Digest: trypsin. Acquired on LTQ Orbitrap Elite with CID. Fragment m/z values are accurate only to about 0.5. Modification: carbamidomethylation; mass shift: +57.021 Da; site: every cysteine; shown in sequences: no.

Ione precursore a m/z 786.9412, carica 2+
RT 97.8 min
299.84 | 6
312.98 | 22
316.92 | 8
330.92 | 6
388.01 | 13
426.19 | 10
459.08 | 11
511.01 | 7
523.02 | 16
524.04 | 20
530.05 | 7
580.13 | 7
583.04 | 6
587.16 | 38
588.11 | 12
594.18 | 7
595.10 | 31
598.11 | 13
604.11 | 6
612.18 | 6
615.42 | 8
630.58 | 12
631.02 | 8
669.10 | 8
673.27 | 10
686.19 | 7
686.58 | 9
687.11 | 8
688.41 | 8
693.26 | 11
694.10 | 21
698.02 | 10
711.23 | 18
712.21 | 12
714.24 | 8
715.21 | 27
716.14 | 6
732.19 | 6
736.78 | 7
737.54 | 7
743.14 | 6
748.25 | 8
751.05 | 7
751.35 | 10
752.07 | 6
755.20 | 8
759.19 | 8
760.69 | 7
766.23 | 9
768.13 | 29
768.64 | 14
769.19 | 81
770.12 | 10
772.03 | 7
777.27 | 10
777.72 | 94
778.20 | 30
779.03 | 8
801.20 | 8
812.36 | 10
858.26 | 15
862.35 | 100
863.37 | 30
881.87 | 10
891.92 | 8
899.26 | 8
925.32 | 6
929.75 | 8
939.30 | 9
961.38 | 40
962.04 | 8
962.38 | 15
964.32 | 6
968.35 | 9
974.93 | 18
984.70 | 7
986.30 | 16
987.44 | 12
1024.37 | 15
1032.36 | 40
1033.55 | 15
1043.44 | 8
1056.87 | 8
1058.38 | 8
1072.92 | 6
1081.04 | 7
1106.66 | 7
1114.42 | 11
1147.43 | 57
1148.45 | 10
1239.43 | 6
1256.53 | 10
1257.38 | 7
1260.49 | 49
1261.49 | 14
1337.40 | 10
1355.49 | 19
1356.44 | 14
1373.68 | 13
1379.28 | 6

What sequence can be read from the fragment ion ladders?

The precursor at m/z 786.9412, charge 2+, has a neutral mass of 1571.868 Da.

y ladder, read from the C-terminal end, beginning with water plus a proton (19.018):
y? 316.92: +297.90 = an unresolved gap
y? 388.01: +71.09 = A
y? 459.08: +71.07 = A
y? 530.05: +70.97 = A
y? 587.16: +57.11 = G
y? 715.21: +128.05 = K/Q
y? 862.35: +147.14 = F
y? 961.38: +99.03 = V
y? 1032.36: +70.98 = A
y? 1147.43: +115.07 = D
y? 1260.49: +113.06 = L/I
y? 1373.68: +113.19 = L/I
From the last y ion up to MH+: 199.20 = tentatively A + K/Q, order unknown

b ladder, read from the N-terminal end, beginning with a proton (1.007):
b? 312.98: +311.97 = possibly R + R
b? 426.19: +113.21 = L/I
b? 612.18: +185.99 = tentatively W, or A + D, or E + G, or S + V, order unknown
b? 711.23: +99.05 = V
b? 858.26: +147.03 = F
b? 986.30: +128.04 = K/Q
b? 1043.44: +57.14 = G
b? 1114.42: +70.98 = A
b? 1256.53: +142.11 = possibly A + A
b? 1355.49: +98.96 = V
From the last b ion to the whole peptide (MH+, less water): 199.37 = tentatively A + K/Q, order unknown

Partial sequence: <gap 199.20>LLDAVF(K/Q)GAAAV<gap 199.37>. Mass does not tell L from I, so L stands for either.

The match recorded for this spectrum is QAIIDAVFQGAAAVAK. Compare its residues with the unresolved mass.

QA accounts for the 199.20 gap (calc. 199.096).
AK accounts for the 199.37 gap (calc. 199.132).
Its calculated mass is 1571.867 Da, and the precursor gives 1571.868.

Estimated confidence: 98%
Ion assignments: 312.98 [b(3)]; 316.92 [y(3)]; 388.01 [y(4)]; 426.19 [b(4)]; 459.08 [y(5)]; 523.02 [b(5)-H2O]; 524.04 [b(5)-NH3]; 530.05 [y(6)]; 587.16 [y(7)]; 588.11 [y(7) isotope]; 594.18 [b(6)-H2O]; 595.10 [b(6)-NH3]; 612.18 [b(6)]; 630.58 [y(13)++]; 693.26 [b(7)-H2O]; 694.10 [b(7)-NH3]; 711.23 [b(7)]; 715.21 [y(8)]; 716.14 [y(8) isotope]; 777.72 [prec-H2O++]; 858.26 [b(8)]; 862.35 [y(9)]; 863.37 [y(9) isotope]; 961.38 [y(10)]; 968.35 [b(9)-H2O]; 986.30 [b(9)]; 987.44 [b(9) isotope]; 1032.36 [y(11)]; 1033.55 [y(11) isotope]; 1043.44 [b(10)]; 1114.42 [b(11)]; 1147.43 [y(12)]; 1148.45 [y(12) isotope]; 1239.43 [b(13)-NH3]; 1256.53 [b(13)]; 1257.38 [b(13) isotope]; 1260.49 [y(13)]; 1261.49 [y(13) isotope]; 1355.49 [b(14)]; 1356.44 [b(14) isotope]; 1373.68 [y(14)]